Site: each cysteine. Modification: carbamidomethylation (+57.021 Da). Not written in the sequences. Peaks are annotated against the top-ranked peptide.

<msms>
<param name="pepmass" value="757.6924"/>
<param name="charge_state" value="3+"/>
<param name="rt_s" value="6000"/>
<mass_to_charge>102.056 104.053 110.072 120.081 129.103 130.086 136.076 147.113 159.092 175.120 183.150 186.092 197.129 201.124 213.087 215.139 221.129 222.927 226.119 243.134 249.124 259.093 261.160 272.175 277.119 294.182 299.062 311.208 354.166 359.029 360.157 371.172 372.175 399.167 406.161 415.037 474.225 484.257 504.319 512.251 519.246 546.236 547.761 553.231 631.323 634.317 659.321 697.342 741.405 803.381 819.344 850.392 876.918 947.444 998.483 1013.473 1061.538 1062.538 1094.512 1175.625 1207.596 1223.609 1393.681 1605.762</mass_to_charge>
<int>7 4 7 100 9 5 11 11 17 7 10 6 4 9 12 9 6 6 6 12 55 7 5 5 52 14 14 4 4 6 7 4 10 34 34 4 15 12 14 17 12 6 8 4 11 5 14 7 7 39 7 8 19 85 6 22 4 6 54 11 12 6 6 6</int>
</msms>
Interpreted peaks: F immonium 120.081 | y8+ 947.444 | a2+ 249.124 | y9+ 1094.512 | b2+ 277.119 | y13++ 803.381 | b3+ 406.161 | internal-PDW 399.167 | y14++ 876.918 | W immonium 159.092 | internal-PDWI 512.251 | y8++ 474.225 | internal-PDWIF 659.321 | b4+ 519.246 | y10+ 1207.596 | internal-EL 243.134 | internal-PD 213.087 | y1+ 147.113 | internal-EEL 372.175 | y1-H2O+ 129.103 | internal-EL-CO 215.139 | y7+ 850.392 | y9++ 547.761 | internal-FPD 360.157 | E immonium 102.056 | internal-EE 259.093 | y11++ 697.342 | y13+ 1605.762 | internal-FPDW 546.236 | y11+ 1393.681 | internal-LF 261.160 | y1-NH3+ 130.086 | y5+ 634.317 | internal-EEL-H2O 354.166
Top candidate: FEELFPDWIFPSESERDK
Conf.: almost certain
Elemental formula: C106H147N23O33
Calculated monoisotopic mass: 2270.0532 Da
Mass error: +1.0 ppm
Backbone bonds with an ion: 11 of 17

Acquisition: The biological material was derived from Homo sapiens. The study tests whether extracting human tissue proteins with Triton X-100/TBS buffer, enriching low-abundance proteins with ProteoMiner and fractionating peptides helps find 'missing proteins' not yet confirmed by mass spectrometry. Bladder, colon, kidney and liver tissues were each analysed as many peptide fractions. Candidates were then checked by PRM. Experimental condition: material: kidney tissue; method: LC-MS/MS, Q Exactive HF. The peptides come from proteins digested with trypsin. Fragmentation = HCD.